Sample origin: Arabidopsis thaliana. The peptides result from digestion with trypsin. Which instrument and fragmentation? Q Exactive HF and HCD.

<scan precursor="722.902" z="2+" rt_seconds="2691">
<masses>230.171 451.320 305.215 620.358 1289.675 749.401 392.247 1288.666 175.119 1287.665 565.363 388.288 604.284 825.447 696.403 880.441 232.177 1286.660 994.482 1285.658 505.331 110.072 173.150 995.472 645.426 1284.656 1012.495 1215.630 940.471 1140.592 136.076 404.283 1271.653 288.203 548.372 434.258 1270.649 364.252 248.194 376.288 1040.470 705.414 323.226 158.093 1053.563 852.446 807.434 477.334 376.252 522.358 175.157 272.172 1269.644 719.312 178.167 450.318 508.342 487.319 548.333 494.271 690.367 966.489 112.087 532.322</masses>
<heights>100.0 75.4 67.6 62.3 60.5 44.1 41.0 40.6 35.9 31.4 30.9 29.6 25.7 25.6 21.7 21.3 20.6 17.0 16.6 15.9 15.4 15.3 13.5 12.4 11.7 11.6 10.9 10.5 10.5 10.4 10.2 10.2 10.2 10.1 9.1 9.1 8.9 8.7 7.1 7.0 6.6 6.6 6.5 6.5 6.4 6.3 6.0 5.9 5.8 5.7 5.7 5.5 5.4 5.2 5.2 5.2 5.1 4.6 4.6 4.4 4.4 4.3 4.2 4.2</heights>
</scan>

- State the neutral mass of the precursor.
  It is 1443.789 Da, since (m/z − 1.00728) × 2 gives that value.

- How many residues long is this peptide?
  Residues: 7.

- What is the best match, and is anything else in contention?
  1. (tmtpro)-SLDEMNK(tmtpro), probability 0.99

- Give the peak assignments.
  y1 451.320 | whole tag 305.215 | b3 620.358 | b4 749.401 | b1 392.247 | y2 565.363 | y4 825.447 | y3 696.403 | b5 880.441 | b6 994.482 | b2 505.331 | y5 940.471 | a1 364.252 | y6 1053.563 | a5 852.446 | y4-18 807.434 | a2 477.334 | b2-18 487.319 | y2-17 548.333 | a6 966.489

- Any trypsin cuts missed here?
  Count: 0.

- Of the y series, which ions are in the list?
  y1, y2, y3, y4, y5 and y6.

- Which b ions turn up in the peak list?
  b1, b2, b3, b4, b5 and b6.